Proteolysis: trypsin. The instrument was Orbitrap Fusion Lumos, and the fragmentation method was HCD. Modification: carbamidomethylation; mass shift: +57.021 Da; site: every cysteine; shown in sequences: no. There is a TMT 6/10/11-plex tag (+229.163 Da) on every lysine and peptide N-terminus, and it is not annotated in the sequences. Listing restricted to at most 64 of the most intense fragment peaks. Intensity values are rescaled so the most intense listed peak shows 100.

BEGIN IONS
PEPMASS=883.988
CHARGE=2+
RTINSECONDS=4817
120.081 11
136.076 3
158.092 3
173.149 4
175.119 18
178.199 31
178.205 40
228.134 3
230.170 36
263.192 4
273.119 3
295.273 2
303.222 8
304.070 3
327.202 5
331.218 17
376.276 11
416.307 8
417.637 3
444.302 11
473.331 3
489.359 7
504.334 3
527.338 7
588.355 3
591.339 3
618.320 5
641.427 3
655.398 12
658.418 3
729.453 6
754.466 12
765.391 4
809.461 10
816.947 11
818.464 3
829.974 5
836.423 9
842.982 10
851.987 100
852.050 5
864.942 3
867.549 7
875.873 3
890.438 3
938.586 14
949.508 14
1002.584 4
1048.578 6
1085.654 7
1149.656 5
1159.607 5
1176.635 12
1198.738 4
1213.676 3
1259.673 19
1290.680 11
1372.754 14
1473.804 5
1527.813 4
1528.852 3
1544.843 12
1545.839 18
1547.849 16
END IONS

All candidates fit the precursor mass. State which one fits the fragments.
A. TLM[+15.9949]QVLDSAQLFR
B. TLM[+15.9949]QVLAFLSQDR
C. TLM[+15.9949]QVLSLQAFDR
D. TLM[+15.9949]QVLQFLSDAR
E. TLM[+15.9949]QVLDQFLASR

TLM[+15.9949]QVLAFLSQDR (B).

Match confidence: 99%
Ions assigned: 120.081 is imm(F) | 158.092 is y1-NH3 | 175.119 is y1 | 230.170 is intact tag | 273.119 is y2-NH3 | 303.222 is a1 | 331.218 is b1 | 416.307 is a2 | 444.302 is b2 | 527.338 is b3-CH4SO | 591.339 is b3 | 618.320 is y5 | 655.398 is b4-CH4SO | 754.466 is b5-CH4SO | 765.391 is y6 | 818.464 is b5 | 836.423 is y7 | 851.987 is p-CH4SO(2+) | 867.549 is b6-CH4SO | 938.586 is b7-CH4SO | 949.508 is y8 | 1002.584 is b7 | 1048.578 is y9 | 1085.654 is b8-CH4SO | 1149.656 is b8 | 1159.607 is y10-NH3 | 1176.635 is y10 | 1198.738 is b9-CH4SO | 1259.673 is y11-CH4SO | 1372.754 is y12-CH4SO | 1528.852 is b12-CH4SO